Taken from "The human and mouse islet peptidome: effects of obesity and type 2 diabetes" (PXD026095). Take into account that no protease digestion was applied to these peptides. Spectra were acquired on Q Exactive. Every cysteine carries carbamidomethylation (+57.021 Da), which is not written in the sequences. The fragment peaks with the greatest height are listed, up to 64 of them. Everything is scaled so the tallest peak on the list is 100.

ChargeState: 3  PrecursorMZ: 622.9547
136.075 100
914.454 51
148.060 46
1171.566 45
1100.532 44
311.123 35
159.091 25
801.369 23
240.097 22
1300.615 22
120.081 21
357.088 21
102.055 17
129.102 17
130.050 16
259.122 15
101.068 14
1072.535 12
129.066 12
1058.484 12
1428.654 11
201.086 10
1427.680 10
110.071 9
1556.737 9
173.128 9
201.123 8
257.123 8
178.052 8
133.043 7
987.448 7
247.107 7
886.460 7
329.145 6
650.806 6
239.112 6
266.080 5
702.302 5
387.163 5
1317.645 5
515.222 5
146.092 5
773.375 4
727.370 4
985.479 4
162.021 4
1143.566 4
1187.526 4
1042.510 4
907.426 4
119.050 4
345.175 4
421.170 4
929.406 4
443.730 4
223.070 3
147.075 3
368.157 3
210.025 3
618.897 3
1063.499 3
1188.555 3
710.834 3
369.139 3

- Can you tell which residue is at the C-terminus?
  E, glutamate.

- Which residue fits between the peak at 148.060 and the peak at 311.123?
  The two peaks differ by 163.063; this matches tyrosine (Y), residue mass 163.063.

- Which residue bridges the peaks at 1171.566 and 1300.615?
  The spacing comes out at 129.049. That corresponds to glutamate (E), residue mass 129.043.

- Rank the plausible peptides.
  LSDDDRVIWAEQQYE, 0.99

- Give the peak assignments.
  y1: 148.060
y2: 311.123
b2: 201.123
b6: 702.302
b7: 801.369
b8: 914.454
b9: 1100.532
b10: 1171.566
b11: 1300.615
b11^2: 650.806
b12: 1428.654
b13: 1556.737
y1-H2O: 130.050
y3-H2O: 421.170
a2: 173.128
a7: 773.375
a8: 886.460
a9: 1072.535
internal AE: 201.086
internal QQ: 257.123
internal AEQ: 329.145
internal DDR: 387.163
internal WAEQ: 515.222
immonium E: 102.055
immonium Y: 136.075
immonium W: 159.091

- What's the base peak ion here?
  The ion immonium Y gives the peak at m/z 136.075; it corresponds to the immonium ion of tyrosine.

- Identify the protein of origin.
  Neuroendocrine convertase 1 (PCSK1, P29120, Homo sapiens), residues 90 to 104.